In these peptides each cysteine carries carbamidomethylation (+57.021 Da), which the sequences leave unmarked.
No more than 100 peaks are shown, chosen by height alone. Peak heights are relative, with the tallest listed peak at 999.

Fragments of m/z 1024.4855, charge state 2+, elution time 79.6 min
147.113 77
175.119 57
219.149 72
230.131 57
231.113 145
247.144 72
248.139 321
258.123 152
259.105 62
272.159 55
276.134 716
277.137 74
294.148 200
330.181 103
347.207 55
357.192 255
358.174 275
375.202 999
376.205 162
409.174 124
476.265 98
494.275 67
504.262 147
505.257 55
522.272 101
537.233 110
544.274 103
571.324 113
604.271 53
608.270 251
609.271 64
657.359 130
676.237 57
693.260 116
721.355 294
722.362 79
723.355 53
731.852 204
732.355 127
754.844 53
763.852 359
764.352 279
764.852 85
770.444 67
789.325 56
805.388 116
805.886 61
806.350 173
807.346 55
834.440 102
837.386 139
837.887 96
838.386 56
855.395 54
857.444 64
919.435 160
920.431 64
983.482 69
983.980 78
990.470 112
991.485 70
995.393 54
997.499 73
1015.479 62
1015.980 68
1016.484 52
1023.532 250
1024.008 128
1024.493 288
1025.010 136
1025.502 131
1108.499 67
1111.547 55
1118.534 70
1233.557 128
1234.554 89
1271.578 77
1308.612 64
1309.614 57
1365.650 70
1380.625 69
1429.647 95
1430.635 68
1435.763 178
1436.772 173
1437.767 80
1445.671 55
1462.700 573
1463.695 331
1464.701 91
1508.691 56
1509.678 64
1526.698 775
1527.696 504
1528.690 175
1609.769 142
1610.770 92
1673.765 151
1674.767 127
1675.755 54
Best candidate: QFVFPGTCNYILAQDM(ox)K, very high, 99%
Formula: C92H138N22O27S2; Monoisotopic mass: 2046.9543 Da; Mass error: +1.0 ppm; Share of listed intensity explained: 72%; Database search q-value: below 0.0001; Source protein: Apolipophorins (100120378, A0A7M7G5E8); Protein positions: 2828-2844; Observed mass: 2046.956 Da; Order not fixed by the main ion series: Q1-F2, G6-T7
Peak assignments:
147.113 → y1
219.149 → internal-FV-CO
247.144 → internal-FV
248.139 → a2
258.123 → b2-H2O
259.105 → b2-NH3
276.134 → b2
277.137 → b2 13C
294.148 → y2
347.207 → a3
357.192 → b3-H2O
358.174 → b3-NH3
375.202 → b3
376.205 → b3 13C
409.174 → y3
494.275 → a4
504.262 → b4-H2O
522.272 → b4
537.233 → y4
544.274 → y5-CH4SO
608.270 → y5
609.271 → y5 13C
657.359 → y6-CH4SO
721.355 → y6
722.362 → y6 13C
731.852 → y13-CH4SO²⁺
732.355 → y13-CH4SO²⁺ 13C
754.844 → y13-H2O²⁺
763.852 → y13²⁺
764.352 → y13²⁺ 13C
764.852 → y13²⁺ 13C2
770.444 → y7-CH4SO
805.388 → y14-CH4SO²⁺
805.886 → y14-CH4SO²⁺ 13C
834.440 → y7
837.386 → y14²⁺
837.887 → y14²⁺ 13C
838.386 → y14²⁺ 13C2
997.499 → y8
1015.479 → p-H2O²⁺
1015.980 → p-H2O²⁺ 13C
1016.484 → p-H2O²⁺ 13C2
1111.547 → y9
1271.578 → y10
1365.650 → y12-CH4SO
1429.647 → y12
1462.700 → y13-CH4SO
1463.695 → y13-CH4SO 13C
1464.701 → y13-CH4SO 13C2
1508.691 → y13-H2O
1509.678 → y13-NH3
1526.698 → y13
1527.696 → y13 13C
1528.690 → y13 13C2
1609.769 → y14-CH4SO
1610.770 → y14-CH4SO 13C
1673.765 → y14
1674.767 → y14 13C

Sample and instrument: The sample was prepared from Nasonia vitripennis. Proteolytic enzyme: trypsin. Analysis was carried out on Q Exactive HF.